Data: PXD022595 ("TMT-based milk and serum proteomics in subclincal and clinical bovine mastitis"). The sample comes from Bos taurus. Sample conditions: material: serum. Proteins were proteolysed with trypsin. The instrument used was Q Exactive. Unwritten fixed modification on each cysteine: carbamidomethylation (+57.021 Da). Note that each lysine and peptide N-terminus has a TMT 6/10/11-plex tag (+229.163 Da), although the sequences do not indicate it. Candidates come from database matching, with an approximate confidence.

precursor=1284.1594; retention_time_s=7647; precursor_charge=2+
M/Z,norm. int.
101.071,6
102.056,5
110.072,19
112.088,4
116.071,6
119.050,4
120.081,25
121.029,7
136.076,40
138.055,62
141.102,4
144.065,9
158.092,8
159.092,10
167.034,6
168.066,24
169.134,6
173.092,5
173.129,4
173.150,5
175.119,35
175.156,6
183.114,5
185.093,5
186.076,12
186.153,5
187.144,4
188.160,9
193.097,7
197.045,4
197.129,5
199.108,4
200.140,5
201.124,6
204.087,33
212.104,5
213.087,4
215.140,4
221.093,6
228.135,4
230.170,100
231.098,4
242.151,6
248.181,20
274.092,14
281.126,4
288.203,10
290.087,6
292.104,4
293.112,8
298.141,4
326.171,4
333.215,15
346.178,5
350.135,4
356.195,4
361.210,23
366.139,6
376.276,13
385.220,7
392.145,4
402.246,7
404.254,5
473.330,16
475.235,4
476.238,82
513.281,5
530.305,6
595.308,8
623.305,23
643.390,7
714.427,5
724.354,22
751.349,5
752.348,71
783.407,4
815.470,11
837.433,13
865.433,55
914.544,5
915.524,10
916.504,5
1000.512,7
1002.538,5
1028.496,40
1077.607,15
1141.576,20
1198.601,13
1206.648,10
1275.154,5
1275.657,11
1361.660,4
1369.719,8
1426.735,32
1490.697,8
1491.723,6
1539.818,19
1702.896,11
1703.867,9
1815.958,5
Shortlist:
#1 MDFELYLGYEYVTALQNLR | near certain, 99%
Modified residues: only the fixed ones
Formula: C116[13C]4H180N25[15N]O34S
Share of listed intensity explained: 67%
Bond coverage: 18 of 18
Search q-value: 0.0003
Neutral mass: 2566.304 Da
Order not fixed by the main ion series: none
Peak identities: imm Q 101.07 | imm E 102.06 | imm R-NH3 112.09 | imm F 120.08 | imm Y 136.08 | y1-NH3 158.09 | internal-TA 173.09 | internal-VT-CO 173.13 | y1 175.12 | internal-VT-H2O 183.11 | internal-GY-CO 193.10 | internal-NL-CO 200.14 | internal-VT 201.12 | internal-GY 221.09 | internal-NL 228.14 | intact tag 230.17 | internal-LQ 242.15 | y2 288.20 | internal-YE 293.11 | a1 333.22 | internal-GYE 350.14 | internal-LQN 356.20 | b1 361.21 | y3-NH3 385.22 | internal-DFE 392.15 | y3 402.25 | b2 476.24 | y4-NH3 513.28 | y4 530.31 | a3 595.31 | b3 623.31 | y5 643.39 | y6 714.43 | a4 724.35 | b4 752.35 | y7 815.47 | a5 837.43 | b5 865.43 | y8 914.54 | b6 1028.50 | y9 1077.61 | b7 1141.58 | b8 1198.60 | y10 1206.65 | precursor-H2O²⁺ 1275.15 | precursor-H2O²⁺+i 1275.66 | b9 1361.66 | y11 1369.72 | y12 1426.74 | b10 1490.70 | y13 1539.82 | y14 1702.90 | y15 1815.96